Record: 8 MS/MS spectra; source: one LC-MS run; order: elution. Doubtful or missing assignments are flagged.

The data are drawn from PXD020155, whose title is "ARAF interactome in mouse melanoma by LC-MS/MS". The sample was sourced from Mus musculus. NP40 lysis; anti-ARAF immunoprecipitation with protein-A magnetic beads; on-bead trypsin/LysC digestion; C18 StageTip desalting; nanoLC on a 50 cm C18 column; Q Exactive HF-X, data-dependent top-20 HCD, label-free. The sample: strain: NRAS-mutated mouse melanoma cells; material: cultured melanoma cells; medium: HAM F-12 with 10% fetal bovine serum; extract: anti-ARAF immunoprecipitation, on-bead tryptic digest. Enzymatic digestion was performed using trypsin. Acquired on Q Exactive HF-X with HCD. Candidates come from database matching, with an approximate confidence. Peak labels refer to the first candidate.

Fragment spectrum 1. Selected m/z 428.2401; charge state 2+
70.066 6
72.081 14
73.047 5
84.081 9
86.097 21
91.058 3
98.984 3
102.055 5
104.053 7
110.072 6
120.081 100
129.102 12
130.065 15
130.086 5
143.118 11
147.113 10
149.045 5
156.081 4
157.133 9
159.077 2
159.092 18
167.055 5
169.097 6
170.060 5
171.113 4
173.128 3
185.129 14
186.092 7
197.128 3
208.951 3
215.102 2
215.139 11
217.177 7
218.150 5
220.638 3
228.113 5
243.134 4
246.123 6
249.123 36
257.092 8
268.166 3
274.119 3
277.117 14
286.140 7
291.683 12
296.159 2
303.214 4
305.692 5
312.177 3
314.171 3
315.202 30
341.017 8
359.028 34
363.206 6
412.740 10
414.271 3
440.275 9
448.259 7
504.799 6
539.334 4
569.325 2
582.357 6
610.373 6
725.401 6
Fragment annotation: {"y1": 147.113, "y2": 218.150, "y3": 315.202, "y4": 414.271, "y6": 582.357, "y6 2+": 291.683, "b2": 274.119, "y1-H2O": 129.102, "y1-NH3": 130.086, "a2": 246.123, "imm. P": 70.066, "imm. V": 72.081, "imm. K-NH3": 84.081, "imm. W": 159.092}
Candidate sequences:
1. WSPAVPAK (prob. 0.98)

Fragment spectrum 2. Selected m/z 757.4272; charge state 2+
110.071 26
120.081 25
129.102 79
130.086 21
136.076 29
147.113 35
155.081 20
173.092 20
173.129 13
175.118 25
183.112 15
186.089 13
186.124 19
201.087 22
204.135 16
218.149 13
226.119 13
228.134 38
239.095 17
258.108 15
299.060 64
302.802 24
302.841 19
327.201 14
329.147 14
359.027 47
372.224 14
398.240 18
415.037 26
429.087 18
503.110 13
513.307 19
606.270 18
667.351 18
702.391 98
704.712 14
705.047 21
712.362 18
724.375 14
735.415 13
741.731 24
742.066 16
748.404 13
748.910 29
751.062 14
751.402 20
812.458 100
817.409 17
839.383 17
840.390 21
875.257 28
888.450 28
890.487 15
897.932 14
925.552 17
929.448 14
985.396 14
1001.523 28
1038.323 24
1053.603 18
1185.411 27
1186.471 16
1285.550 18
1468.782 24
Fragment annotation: {"y1": 175.118, "y6": 702.391, "y7": 817.409, "y8": 888.450, "y9": 1001.523, "b5": 513.307, "b8": 812.458, "b9": 925.552, "b10": 1053.603, "p-NH3 2+": 748.910}
Candidate sequences:
1. GR(me2)SALLADIQQGTR (prob. 0.85)

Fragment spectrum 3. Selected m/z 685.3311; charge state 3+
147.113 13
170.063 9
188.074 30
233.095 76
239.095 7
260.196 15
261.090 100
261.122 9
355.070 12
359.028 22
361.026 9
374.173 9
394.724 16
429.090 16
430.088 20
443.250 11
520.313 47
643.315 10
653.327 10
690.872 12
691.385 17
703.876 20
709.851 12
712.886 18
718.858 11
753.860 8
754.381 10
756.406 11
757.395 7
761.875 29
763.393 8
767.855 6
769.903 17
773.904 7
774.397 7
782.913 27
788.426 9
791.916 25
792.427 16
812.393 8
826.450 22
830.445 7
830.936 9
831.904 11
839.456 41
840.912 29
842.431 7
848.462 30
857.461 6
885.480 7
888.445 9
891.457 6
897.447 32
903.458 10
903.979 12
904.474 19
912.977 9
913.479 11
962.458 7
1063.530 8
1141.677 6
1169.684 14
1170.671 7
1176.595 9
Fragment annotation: {"y1": 147.113, "y2": 260.196, "y4": 520.313, "y13 2+": 761.875, "y14 2+": 812.393, "y15 2+": 840.912, "y16 2+": 897.447, "b2": 261.090, "b3": 374.173, "y13-H3PO4 2+": 712.886, "y15-H3PO4 2+": 791.916, "y15-H2O 2+": 831.904, "y16-H3PO4 2+": 848.462, "y16-H2O 2+": 888.445, "y17-H3PO4 2+": 912.977, "b14-H3PO4 2+": 718.858, "a2": 233.095, "int(PY)": 261.122, "y17-H3PO4 2+ 13C": 913.479}
Candidate sequences:
1. MELGTPLRHSGSTS(ph)PYLK (prob. 0.35)
2. MELGTPLRHS(ph)GSTSPYLK (prob. 0.30)
3. MELGTPLRHSGS(ph)TSPYLK (prob. 0.20)
The doubt is over which residue is modified.

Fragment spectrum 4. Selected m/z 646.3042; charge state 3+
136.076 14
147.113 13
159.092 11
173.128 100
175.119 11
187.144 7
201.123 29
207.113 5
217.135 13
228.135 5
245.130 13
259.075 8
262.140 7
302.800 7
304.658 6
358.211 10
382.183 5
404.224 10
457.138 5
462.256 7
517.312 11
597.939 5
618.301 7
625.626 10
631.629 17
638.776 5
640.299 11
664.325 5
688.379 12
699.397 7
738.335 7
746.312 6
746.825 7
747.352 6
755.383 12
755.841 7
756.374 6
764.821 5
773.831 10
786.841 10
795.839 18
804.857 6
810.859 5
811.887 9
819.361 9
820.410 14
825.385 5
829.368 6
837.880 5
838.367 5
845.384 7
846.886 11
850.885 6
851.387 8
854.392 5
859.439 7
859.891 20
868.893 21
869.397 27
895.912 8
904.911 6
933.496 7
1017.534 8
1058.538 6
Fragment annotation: {"y1": 147.113, "y2": 262.140, "y4": 462.256, "y14 2+": 819.361, "y15 2+": 868.893, "b2": 201.123, "b13 2+": 738.335, "y15-H2O 2+": 859.891, "a2": 173.128, "p-H2O 3+": 640.299, "imm. Y": 136.076, "y15 2+ 13C": 869.397}
Candidate sequences:
1. TVVTVREGMSVYDSLDK with a calcium ion in place of two protons (+37.947 Da); the site is not settled (prob. 0.40)

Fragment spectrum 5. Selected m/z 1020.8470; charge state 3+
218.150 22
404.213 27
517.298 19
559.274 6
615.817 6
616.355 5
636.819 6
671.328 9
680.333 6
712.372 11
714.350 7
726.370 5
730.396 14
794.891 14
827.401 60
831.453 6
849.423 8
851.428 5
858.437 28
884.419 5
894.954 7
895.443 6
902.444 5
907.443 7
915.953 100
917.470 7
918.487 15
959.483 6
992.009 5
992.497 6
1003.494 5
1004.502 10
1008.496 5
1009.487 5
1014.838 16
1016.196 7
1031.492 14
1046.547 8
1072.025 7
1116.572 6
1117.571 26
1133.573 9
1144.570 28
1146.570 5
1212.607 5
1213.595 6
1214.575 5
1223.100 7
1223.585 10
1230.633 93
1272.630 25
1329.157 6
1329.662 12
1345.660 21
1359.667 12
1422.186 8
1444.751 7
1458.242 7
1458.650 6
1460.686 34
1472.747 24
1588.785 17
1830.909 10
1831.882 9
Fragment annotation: {"y5": 680.333, "y6": 827.401, "y10": 1212.607, "b7": 726.370, "b11": 1144.570, "b12": 1272.630, "b12 2+": 636.819, "b16 2+": 894.954, "a11": 1116.572, "a11 13C": 1117.571}
Candidate sequences:
1. EQVQIGAHSPPQFRVNGAISNFEEFQK selected as M+3 (prob. 0.20)
2. EQVQIGAHSPPQFRVN(deam)GAISNFEEFQK selected as M+2 (prob. 0.05)
Deamidation and a 13C precursor both add about 1 Da.

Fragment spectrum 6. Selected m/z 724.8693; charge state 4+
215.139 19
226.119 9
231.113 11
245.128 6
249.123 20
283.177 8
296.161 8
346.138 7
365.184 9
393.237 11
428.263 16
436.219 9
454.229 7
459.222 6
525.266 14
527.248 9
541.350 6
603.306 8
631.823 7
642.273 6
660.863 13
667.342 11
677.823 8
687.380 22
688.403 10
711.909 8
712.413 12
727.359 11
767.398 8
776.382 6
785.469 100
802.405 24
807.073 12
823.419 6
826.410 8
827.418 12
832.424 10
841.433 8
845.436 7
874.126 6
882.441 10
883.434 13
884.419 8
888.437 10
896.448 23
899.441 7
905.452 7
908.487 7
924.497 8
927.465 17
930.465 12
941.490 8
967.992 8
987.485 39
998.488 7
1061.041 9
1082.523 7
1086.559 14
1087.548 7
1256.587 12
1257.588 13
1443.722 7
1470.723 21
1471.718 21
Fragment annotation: {"y7": 687.380, "y8": 802.405, "y9": 930.465, "y10": 987.485, "y11": 1086.559, "y19 2+": 967.992, "y20 2+": 1061.041, "y24 3+": 807.073, "b16 2+": 841.433, "b17 2+": 905.452, "b3-H2O": 346.138, "b4-H2O": 459.222, "b15-NH3 2+": 776.382, "b16-H2O 2+": 832.424, "b17-H2O 2+": 896.448, "a2": 249.123}
Candidate sequences:
1. EFSLAGGIWHGRAEGLQVGQDARVLGGD selected as M+1 (prob. 0.90)

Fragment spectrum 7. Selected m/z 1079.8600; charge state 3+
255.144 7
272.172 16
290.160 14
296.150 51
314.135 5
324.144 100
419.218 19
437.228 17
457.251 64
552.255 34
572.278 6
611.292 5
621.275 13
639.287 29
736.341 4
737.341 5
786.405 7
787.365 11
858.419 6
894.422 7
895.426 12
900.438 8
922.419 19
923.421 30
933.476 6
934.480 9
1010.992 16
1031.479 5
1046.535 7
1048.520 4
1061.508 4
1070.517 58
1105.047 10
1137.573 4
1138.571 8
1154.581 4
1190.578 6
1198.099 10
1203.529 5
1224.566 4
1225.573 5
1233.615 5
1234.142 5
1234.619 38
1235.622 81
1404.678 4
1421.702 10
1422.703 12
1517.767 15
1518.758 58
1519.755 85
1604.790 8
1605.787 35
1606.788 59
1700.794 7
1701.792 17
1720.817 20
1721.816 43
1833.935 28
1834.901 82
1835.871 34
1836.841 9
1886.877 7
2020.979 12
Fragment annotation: {"y10": 1046.535, "y23 2+": 1190.578, "b8": 858.419, "b3-H2O": 314.135}
Candidate sequences:
1. GHHVAQLDPLGILDADLDSSVPADIISSTDK and a potassium ion in place of a proton (+37.956 Da), position not fixed by the fragments (prob. 0.35)

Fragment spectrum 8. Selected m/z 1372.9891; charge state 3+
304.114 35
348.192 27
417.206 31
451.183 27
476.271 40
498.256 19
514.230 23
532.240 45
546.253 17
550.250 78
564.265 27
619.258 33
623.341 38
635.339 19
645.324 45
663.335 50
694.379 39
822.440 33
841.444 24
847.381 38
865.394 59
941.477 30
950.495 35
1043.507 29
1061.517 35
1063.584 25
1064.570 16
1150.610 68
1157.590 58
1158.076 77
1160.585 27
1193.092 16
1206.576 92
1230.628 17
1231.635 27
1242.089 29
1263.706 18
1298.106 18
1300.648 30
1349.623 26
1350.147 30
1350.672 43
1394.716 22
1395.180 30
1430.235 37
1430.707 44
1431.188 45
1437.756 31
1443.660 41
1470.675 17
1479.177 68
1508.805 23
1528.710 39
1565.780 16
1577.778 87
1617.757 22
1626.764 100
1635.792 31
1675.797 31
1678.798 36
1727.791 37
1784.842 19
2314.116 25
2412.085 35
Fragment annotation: {"y4": 476.271, "y5": 623.341, "y6": 694.379, "y7": 822.440, "y8": 950.495, "y9": 1063.584, "y10": 1150.610, "y11": 1263.706, "y13": 1437.756, "y14": 1508.805, "y15": 1675.797, "y22 2+": 1206.576, "y23 2+": 1242.089, "y25 2+": 1349.623, "y27 2+": 1443.660, "y28 2+": 1479.177, "y29 2+": 1528.710, "y31 2+": 1626.764, "y33 2+": 1727.791, "b3": 348.192, "b5": 550.250, "b6": 663.335, "b8": 865.394, "b10": 1061.517, "b11": 1160.585, "b12": 1231.635, "y22-H3PO4": 2314.116, "y22-H3PO4 2+": 1157.590, "y23-H3PO4 2+": 1193.092, "y28-NH3 2+": 1470.675, "y31-H3PO4 2+": 1577.778, "y33-H3PO4 2+": 1678.798, "b4-H2O": 417.206, "b5-H2O": 532.240, "b6-H2O": 645.324, "b8-H2O": 847.381, "b10-H2O": 1043.507, "b13-H2O": 1300.648, "b16-NH3": 1617.757, "b18-H2O": 1784.842, "a6": 635.339, "int(TSD)": 304.114, "int(FTSD)": 451.183}
Candidate sequences:
1. VFTSDISDPVVASTSQAPGMNLSHS(ph)ASSLSLQQAFSELK (prob. 0.70)
2. VFTSDISDPVVASTSQAPGMNLS(ph)HSASSLSLQQAFSELK (prob. 0.25)
The doubt is over which residue is modified.